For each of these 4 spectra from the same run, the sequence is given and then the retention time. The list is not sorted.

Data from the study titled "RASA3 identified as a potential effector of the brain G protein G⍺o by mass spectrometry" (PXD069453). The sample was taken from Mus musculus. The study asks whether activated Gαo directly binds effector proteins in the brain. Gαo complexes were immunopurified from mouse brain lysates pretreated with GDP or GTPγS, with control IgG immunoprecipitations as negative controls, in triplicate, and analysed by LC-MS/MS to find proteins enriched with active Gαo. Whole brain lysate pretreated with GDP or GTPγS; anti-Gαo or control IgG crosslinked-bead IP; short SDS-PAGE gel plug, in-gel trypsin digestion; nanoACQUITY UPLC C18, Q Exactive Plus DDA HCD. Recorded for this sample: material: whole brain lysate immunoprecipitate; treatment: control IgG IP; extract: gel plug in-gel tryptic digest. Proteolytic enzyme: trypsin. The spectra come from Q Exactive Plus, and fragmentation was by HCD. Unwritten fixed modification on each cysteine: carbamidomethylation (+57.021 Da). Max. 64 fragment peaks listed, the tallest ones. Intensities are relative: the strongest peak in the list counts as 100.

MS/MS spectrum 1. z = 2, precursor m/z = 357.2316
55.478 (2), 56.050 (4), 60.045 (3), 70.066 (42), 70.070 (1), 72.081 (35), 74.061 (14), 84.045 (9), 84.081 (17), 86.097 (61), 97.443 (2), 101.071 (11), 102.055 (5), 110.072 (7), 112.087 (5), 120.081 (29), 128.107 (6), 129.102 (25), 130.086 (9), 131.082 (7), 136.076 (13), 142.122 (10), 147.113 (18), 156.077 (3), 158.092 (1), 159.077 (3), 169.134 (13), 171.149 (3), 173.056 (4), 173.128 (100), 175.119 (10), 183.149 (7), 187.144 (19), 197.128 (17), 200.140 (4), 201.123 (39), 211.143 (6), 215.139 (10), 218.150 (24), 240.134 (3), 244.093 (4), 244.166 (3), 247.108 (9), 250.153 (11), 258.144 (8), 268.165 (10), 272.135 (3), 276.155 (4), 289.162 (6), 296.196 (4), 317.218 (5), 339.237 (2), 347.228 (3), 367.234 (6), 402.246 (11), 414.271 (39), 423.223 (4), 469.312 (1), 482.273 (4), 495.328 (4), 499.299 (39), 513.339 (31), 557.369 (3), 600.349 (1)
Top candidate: TVVPVAK - 99%
Matched peaks:
70.066  imm. P
72.081  imm. V
74.061  a1
84.081  imm. K-17
129.102  y1-18
130.086  y1-17
147.113  y1
169.134  internal-VP-28
173.128  a2
197.128  internal-VP
200.140  y2-18
201.123  b2
218.150  y2
268.165  internal-PVA
296.196  internal-VVP
317.218  y3
367.234  internal-VPVA
414.271  y4
513.339  y5
Elution time: 37.9 minutes

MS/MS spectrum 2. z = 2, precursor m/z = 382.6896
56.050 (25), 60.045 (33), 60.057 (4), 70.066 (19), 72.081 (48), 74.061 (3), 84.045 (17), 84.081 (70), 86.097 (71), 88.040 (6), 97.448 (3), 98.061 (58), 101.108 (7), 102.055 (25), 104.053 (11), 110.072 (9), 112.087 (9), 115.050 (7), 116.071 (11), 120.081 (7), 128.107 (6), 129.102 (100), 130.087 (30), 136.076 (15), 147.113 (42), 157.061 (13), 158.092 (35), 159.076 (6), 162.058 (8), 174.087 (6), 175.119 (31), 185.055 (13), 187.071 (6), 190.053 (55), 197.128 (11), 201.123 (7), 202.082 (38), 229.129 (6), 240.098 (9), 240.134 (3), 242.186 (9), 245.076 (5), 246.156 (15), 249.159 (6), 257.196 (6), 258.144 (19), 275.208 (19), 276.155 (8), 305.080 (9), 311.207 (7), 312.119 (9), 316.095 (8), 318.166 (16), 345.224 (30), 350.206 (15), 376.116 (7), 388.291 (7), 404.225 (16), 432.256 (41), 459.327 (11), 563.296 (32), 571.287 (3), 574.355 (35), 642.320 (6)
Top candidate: SNMSVAR - 98%
Matched peaks:
60.045  a1
72.081  imm. V
104.053  imm. M
112.087  imm. R-17
158.092  y1-17
174.087  a2
175.119  y1
185.055  b2-17
202.082  b2
229.129  y2-17
240.134  internal-SVA-18
246.156  y2
258.144  internal-SVA
316.095  b3-17
345.224  y3
432.256  y4
563.296  y5
Elution time: 25.9 minutes

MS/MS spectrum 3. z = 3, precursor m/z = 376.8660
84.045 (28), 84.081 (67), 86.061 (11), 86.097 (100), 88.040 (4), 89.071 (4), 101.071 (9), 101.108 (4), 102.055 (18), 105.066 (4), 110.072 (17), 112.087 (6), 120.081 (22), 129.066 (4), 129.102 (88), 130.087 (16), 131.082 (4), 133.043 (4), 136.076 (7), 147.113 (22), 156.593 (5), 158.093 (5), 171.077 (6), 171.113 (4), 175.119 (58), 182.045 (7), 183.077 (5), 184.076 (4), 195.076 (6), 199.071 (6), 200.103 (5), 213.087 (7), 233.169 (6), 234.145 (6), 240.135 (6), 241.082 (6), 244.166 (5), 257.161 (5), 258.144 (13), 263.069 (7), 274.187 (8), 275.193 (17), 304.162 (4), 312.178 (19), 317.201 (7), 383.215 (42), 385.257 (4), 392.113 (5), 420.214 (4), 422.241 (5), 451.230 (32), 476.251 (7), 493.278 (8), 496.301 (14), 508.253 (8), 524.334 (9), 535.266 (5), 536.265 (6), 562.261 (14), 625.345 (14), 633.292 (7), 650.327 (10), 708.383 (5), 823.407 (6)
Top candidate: LKDM[Oxidation]ELAHR - 99%
Matched peaks:
84.045  imm. E-18
84.081  imm. K-17
86.097  imm. L/I
88.040  imm. D
101.108  imm. K
102.055  imm. E
110.072  imm. H
112.087  imm. R-17
156.593  y2^2+
158.093  y1-17
175.119  y1
312.178  y2
383.215  y3
392.113  internal-DM[Oxidation]E
451.230  internal-ELAH
476.251  y8-64^2+
496.301  y4
508.253  y8^2+
625.345  y5
633.292  b5
708.383  y6-64
823.407  y7-64
Elution time: 26.1 minutes

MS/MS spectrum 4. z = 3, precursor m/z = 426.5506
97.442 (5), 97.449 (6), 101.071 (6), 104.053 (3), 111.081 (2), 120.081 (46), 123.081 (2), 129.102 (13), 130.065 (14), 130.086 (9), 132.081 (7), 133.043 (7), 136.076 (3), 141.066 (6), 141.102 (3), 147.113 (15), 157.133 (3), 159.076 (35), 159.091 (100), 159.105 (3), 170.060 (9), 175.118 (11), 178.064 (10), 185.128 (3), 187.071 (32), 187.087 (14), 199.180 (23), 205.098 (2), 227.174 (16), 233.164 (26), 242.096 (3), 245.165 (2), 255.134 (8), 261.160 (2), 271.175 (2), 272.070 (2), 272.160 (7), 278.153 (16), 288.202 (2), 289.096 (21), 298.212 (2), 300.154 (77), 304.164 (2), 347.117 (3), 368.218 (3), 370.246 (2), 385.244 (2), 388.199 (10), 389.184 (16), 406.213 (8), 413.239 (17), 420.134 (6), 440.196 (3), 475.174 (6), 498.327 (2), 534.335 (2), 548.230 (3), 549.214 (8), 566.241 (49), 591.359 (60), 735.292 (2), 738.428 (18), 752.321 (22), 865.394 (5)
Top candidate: DALLLWCQMK - 99%
Matched peaks:
101.071  imm. Q
104.053  imm. M
129.102  y1-18
130.086  y1-17
133.043  imm. C(cam)
147.113  y1
157.133  internal-AL-28
159.076  a2
159.091  imm. W
185.128  internal-AL
187.071  b2
199.180  internal-LL-28
227.174  internal-LL
272.160  a3
278.153  y2
289.096  internal-CQ
298.212  internal-ALL
300.154  b3
347.117  internal-WC
385.244  a4
388.199  y3-18
389.184  y3-17
406.213  y3
413.239  b4
420.134  internal-CQM
475.174  internal-WCQ
548.230  y4-18
549.214  y4-17
566.241  y4
735.292  y5-17
752.321  y5
Elution time: 137.2 minutes